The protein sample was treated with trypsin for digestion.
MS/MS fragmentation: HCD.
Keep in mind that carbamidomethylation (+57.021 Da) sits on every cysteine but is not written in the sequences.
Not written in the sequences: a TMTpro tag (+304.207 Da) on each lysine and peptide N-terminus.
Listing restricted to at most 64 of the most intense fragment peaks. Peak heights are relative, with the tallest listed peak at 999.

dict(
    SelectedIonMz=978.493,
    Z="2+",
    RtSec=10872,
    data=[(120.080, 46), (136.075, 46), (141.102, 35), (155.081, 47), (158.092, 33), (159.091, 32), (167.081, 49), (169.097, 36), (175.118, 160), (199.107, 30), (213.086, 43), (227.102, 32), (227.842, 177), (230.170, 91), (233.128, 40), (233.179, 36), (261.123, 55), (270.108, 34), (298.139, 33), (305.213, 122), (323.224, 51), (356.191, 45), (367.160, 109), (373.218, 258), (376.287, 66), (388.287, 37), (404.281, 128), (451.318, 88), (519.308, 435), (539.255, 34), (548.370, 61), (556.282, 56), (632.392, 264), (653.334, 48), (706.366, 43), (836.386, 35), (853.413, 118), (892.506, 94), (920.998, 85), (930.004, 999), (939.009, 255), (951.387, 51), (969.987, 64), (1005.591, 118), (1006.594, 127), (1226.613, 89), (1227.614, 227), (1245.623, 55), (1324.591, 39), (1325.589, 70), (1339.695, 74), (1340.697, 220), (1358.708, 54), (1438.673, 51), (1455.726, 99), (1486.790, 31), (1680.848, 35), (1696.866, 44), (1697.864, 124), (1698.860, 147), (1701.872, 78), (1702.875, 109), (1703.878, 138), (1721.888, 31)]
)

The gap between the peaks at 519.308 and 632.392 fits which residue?
The spacing comes out at 113.084. That corresponds to leucine or isoleucine (L/I), residue mass 113.084.

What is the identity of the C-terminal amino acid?
R (arginine).

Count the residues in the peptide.
14 residues long.

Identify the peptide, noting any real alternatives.
VDLPYIPAENS(+79.97)PTR
ID confidence: very strong, 99%

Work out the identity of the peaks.
136.08 = imm. Y; 158.09 = y1-NH3+; 175.12 = y1+; 298.14 = internal PAE; 305.21 = intact tag; 356.19 = y3-NH3+; 373.22 = y3+; 376.29 = a1+; 404.28 = b1+; 519.31 = b2+; 556.28 = y5-H3PO4+; 632.39 = b3+; 853.41 = y8-H3PO4+; 892.51 = b5+; 951.39 = y8+; 1005.59 = b6+; 1006.59 = b6+ iso1; 1226.61 = y11-H3PO4+; 1324.59 = y11+; 1339.70 = y12-H3PO4+

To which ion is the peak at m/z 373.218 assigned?
Ion y3+ is the peak at m/z 373.218: the last 3 residues (PTR), charge 1+.

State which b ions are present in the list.
b1, b2, b3, b5 and b6.